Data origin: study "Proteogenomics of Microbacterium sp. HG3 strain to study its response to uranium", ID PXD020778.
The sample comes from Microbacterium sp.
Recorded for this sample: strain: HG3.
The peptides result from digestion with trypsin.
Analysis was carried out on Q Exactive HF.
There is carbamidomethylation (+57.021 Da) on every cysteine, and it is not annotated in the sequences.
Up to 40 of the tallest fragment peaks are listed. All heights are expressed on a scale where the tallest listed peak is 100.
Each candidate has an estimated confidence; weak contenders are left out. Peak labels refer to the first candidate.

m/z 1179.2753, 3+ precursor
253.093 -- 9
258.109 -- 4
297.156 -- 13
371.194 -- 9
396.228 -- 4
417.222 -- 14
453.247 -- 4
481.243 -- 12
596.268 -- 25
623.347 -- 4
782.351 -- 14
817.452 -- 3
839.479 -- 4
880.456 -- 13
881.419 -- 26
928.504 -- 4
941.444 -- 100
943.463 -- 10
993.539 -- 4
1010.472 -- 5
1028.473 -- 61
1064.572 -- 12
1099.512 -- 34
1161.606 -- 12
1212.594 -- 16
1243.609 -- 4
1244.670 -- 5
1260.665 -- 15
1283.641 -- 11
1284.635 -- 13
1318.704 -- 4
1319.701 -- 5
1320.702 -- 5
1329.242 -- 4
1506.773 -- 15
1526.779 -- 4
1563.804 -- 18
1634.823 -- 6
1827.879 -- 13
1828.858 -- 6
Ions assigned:
258.109	y5-NH3++
297.156	PAQ internal
371.194	QEI internal
396.228	VPAQ internal
417.222	y4+
817.452	b8+
941.444	y9+
1010.472	y10-H2O+
1028.473	y10+
1099.512	y11+
1161.606	b11+
1212.594	y12+
1260.665	b12+
1283.641	y13+
1284.635	y13+ 13C
Candidate sequences:
  AVYPSSVIMNVVPAQVAGVQEIALASPPQSDQGGR, probability 90%
PTMs: none
Mass error: -2.8 ppm
Bonds covered: 9 of 34
Precursor neutral mass: 3534.804 Da
Order not shown by the fragments: A1-I8, M9-V11, P13-I22, P27-D31, Q32-R35
Looks chimeric with: TLEHDWVQQYELPVTFAAEAIVRPEEVLPR, charge 3, m/z 1179.28; its peaks: b4+ 481.243, b5+ 596.268, b6+ 782.351, b7+ 881.419